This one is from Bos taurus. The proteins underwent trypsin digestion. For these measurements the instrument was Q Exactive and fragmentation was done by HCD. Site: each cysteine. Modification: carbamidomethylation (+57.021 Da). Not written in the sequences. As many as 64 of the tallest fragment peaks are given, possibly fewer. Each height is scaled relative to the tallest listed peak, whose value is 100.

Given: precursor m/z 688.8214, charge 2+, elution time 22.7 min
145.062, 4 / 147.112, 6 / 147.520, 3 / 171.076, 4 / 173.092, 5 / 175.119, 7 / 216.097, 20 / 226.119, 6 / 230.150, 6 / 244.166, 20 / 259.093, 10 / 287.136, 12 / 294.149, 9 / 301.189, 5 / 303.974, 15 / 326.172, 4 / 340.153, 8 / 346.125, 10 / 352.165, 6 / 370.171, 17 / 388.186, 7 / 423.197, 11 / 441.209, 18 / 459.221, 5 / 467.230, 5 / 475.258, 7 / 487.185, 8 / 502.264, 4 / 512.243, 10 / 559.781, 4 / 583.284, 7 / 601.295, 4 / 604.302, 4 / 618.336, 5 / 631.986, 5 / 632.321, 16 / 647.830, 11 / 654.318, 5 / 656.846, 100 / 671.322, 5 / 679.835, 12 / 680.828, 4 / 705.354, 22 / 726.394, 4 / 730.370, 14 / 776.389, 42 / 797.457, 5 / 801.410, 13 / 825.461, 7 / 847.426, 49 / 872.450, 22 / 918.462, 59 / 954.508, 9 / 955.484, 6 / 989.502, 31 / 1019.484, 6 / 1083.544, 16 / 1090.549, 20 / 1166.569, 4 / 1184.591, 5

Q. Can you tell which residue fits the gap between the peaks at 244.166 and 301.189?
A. The spacing comes out at 57.023. That corresponds to glycine (G), residue mass 57.021.

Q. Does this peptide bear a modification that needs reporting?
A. Yes: oxidation on M4.

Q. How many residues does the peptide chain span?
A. 13 residues.

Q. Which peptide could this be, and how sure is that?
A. EEVM[+15.9949]AATQAEGPK (prob. 0.99)

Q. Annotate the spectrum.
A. [(147.112, "y1+"), (244.166, "y2+"), (301.189, "y3+"), (730.370, "y7+"), (801.410, "y8+"), (872.450, "y9+"), (1019.484, "y10+"), (559.781, "y11++"), (259.093, "b2+"), (955.484, "y10-CH4SO+"), (340.153, "b3-H2O+"), (487.185, "b4-H2O+")]

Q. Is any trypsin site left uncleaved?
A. None present.

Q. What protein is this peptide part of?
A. Peptidylprolyl isomerase domain and WD repeat-containing protein 1 (PPWD1, Q29RZ2), residues 474 to 486.

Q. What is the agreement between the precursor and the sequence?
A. Error -0.5 ppm vs. calculated m/z 688.8217.